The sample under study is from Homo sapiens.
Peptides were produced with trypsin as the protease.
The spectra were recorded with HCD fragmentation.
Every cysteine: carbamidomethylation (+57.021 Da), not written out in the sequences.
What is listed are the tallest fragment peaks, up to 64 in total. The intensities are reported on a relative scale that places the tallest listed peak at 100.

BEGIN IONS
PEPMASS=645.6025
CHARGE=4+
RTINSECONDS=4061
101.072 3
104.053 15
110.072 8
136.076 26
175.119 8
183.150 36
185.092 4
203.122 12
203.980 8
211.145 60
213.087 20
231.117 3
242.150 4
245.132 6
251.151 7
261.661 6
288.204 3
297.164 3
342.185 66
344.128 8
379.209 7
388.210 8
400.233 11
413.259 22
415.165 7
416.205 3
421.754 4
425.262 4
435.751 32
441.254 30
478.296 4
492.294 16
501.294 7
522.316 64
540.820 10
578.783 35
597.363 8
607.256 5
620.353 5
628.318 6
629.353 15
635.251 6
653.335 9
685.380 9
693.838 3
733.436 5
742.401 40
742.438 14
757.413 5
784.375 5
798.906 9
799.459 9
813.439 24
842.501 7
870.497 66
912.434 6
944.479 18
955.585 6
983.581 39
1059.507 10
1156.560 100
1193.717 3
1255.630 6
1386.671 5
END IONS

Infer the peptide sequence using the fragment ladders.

Neutral precursor mass: 2578.381 Da, from m/z 645.6025 at charge 4+.

Series: y; read from: C-terminus; start: water plus a proton (19.018):
y1 175.119: +156.101 = R
y2 288.204: +113.085 = L/I
y3 425.262: +137.058 = H
y4 522.316: +97.054 = P
y5 685.380: +163.064 = Y
y6 742.401: +57.021 = G
y7 813.439: +71.038 = A
y8 944.479: +131.040 = M
y9 1059.507: +115.028 = D
y10 1156.560: +97.053 = P
y11 1255.630: +99.070 = V
y12 1386.671: +131.041 = M
MH+ - last y ion: 1192.72 = a stretch of undetermined residues

b series (read from the N-terminus; start 1.007, a proton):
b2 251.151: +250.144 = a gap that could be H + L/I
b3 388.210: +137.059 = H
b4 501.294: +113.084 = L/I
b5 629.353: +128.059 = Q
b6 742.438: +113.085 = L/I
b7 799.459: +57.021 = G
b8 870.497: +71.038 = A
b9 983.581: +113.084 = L/I
b11 1193.717: +210.136 = a gap that could be L/I + P

What the steps support is {250.144}HLQLGAL{210.136}MVPDMAGYPHLR; they leave the rest open. Any L could be I.

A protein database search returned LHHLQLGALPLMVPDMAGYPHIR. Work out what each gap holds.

LH weighs 250.143, for the gap of 250.144.
PL weighs 210.137, for the gap of 210.136.
Peptide mass: 2578.366 Da (calculated).

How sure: firm
Ions assigned:
101.072: immonium Q
104.053: immonium M
110.072: immonium H
136.076: immonium Y
175.119: y1
183.150: int LP-CO
185.092: int PD-CO
203.122: int MV-CO
211.145: int LP
213.087: int PD
231.117: int MV
242.150: int LQ
245.132: int LM
251.151: b2
261.661: y4++
288.204: y2
342.185: int PLM
344.128: int PDM
379.209: int HLQ
388.210: b3
400.233: b7++
415.165: int PDMA
425.262: y3
435.751: b8++
441.254: int PLMV
492.294: b9++
501.294: b4
522.316: y4
540.820: b10++
578.783: y10++
597.363: b11++
628.318: y11++
629.353: b5
635.251: int PDMAGY
653.335: int PLMVPD
685.380: y5
693.838: y12++
742.401: y6
742.438: b6
798.906: y14++
799.459: b7
813.439: y7
842.501: a8
870.497: b8
944.479: y8
955.585: a9
983.581: b9
1059.507: y9
1156.560: y10
1193.717: b11
1255.630: y11
1386.671: y12